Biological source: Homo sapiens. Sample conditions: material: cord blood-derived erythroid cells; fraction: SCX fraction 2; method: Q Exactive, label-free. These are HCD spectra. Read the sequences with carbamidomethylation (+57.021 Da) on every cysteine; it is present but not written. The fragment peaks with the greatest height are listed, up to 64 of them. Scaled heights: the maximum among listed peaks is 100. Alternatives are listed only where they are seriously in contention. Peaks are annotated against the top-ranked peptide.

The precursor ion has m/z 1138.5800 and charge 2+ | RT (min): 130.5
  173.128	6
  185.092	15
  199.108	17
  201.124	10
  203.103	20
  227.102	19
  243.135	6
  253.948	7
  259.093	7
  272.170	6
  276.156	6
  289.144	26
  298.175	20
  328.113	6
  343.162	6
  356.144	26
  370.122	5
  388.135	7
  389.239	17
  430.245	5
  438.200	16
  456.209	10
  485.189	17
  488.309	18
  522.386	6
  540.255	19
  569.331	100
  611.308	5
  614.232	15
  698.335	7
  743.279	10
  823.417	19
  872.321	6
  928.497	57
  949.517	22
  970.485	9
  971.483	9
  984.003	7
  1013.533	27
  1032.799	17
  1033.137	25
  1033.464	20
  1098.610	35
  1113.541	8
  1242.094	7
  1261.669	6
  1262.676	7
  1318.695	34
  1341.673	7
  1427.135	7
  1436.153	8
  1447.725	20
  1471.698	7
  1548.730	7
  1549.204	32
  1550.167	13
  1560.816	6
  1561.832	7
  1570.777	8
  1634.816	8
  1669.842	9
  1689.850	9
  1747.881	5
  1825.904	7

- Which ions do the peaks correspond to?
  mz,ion
276.156,y(2) +EK
389.239,y(3) +I
488.309,y(4) +V
928.497,y(8)
1098.610,y(10) +GL
1261.669,y(11) +Y
1318.695,y(12) +G
1447.725,y(13) +E
1560.816,y(14) +L
1689.850,y(15) +E
201.124,b(2) +SI
456.209,b(5)-H2O
698.335,b(7)-H2O
173.128,a(2)
328.113,internal PDD
1262.676,y(11) 13C
1561.832,y(14) 13C

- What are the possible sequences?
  {"SIADSIELEGYGLPDDIVIEK": "near certain, 99%"}

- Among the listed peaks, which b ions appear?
  b2.

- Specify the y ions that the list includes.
  y2, y3, y4, y8, y10, y11, y12, y13, y14 and y15.

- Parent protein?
  SHC SH2 domain-binding protein 1 (SHCBP1, Q8NEM2), residues 396 to 416.